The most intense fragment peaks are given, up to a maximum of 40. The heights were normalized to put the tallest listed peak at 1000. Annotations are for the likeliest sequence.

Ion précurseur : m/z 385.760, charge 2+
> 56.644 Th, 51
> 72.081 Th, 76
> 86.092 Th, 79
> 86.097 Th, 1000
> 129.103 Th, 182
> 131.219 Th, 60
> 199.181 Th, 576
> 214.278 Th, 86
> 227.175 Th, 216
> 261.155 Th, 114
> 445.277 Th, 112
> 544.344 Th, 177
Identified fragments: y2 261.16, y5 544.34, b2 227.18, y1-H2O 129.10, a2 199.18, imm V 72.08, imm L/I 86.10
Putative peptide: ILIVANK [90%]
Modified residues: none
Formula: C36H67N9O9
Intensity explained: 86%
Bonds covered: 2 of 6
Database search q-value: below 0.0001
Measured neutral mass: 769.505 Da

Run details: Organism: Microbacterium sp. Cleaved with trypsin. Data were collected on Q Exactive HF.